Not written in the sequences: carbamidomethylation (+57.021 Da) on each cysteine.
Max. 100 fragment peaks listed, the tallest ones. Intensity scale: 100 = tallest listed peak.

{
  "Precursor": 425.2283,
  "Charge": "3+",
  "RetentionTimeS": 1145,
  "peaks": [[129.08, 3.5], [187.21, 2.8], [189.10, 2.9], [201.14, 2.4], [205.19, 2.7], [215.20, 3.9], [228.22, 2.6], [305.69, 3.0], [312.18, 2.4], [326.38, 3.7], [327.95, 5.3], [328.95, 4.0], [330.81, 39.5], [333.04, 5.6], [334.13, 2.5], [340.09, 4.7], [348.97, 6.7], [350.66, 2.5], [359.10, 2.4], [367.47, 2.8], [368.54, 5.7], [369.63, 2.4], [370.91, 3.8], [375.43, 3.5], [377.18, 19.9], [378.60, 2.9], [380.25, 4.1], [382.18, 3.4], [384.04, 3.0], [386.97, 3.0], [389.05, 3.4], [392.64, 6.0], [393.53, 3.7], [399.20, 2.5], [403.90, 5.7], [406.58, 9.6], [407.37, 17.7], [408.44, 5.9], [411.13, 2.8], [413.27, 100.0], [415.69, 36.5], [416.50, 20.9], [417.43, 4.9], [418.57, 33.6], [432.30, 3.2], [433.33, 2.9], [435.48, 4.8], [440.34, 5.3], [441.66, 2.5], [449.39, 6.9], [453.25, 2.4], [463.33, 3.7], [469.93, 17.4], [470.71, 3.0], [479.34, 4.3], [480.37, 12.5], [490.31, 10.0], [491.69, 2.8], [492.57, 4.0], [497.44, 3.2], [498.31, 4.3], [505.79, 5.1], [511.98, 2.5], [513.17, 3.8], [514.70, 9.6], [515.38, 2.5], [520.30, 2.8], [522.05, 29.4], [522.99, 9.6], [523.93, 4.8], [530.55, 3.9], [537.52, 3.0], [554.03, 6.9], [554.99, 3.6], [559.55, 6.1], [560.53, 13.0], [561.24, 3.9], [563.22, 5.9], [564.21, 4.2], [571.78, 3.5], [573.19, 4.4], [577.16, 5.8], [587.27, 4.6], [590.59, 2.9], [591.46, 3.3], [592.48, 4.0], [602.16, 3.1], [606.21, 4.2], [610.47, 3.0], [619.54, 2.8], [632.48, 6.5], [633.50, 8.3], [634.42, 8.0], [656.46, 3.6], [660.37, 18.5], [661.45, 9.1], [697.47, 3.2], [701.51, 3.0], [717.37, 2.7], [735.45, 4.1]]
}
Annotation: 377.18 (y3+ +SDR), 490.31 (y4+ +L), 735.45 (y7+ +ASS), 228.22 (b2+ +VK), 697.47 (b7+), 407.37 (b4-NH3+), 408.44 (b4-NH3+ M+1)
Candidate: VKPVDASSLSDR
Certainty: confident
Molecular formula: C53H92N16O20 | Theoretical neutral mass: 1272.6674 Da | Bonds covered: 5 of 11 | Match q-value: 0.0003 | Cleavage: one end was not made by the enzyme | Order not shown by the fragments: V1-K2, P3-D5, A6-S7, S10-R12

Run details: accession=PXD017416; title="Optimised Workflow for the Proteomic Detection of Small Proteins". This sample is of Bacillus subtilis subsp. subtilis str. 168 origin. Sample details: strain: 168 trp+; material: cells (intracellular proteins); extract: Arg-C digest; method: LTQ Orbitrap Elite, CID. Fragmentation by CID. Fragments were measured at unit resolution, so match them within 0.5 m/z.